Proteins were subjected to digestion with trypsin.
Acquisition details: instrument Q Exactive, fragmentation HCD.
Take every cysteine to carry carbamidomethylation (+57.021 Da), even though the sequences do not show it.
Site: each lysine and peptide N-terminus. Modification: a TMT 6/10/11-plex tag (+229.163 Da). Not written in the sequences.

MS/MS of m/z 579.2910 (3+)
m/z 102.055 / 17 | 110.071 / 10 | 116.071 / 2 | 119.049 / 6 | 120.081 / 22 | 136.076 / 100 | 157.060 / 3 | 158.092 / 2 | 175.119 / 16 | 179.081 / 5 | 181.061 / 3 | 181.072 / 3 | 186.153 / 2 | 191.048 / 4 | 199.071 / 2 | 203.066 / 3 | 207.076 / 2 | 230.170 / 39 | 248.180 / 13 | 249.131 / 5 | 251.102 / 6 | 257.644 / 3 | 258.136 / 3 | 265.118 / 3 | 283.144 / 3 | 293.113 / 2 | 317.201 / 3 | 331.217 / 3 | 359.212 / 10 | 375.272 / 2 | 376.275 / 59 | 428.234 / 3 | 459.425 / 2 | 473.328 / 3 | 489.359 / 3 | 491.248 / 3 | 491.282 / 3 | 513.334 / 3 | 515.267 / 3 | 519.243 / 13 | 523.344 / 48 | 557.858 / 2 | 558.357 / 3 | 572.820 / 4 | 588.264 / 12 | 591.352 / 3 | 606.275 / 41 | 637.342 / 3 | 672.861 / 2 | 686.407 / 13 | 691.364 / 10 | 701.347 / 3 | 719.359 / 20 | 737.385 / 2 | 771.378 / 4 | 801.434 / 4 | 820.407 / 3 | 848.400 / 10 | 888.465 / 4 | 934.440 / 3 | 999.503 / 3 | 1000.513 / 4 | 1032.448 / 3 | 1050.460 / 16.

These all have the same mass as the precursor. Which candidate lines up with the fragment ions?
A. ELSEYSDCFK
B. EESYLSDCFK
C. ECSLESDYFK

Option: C; peptide: ECSLESDYFK. Counting the matched b and y ions gives 3 for A, 3 for B and 11 for C.

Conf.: confident, 99%
Peak annotations: 376.275 [y1], 523.344 [y2], 686.407 [y3], 801.434 [y4], 888.465 [y5], 359.212 [b1], 519.243 [b2], 606.275 [b3], 719.359 [b4], 848.400 [b5], 1050.460 [b7], 999.503 [y6-18], 588.264 [b3-18], 701.347 [b4-18], 1032.448 [b7-18], 331.217 [a1], 491.248 [a2], 691.364 [a4], 820.407 [a5], 203.066 [SD internal], 102.055 [imm. E], 120.081 [imm. F], 136.076 [imm. Y], 230.170 [intact tag]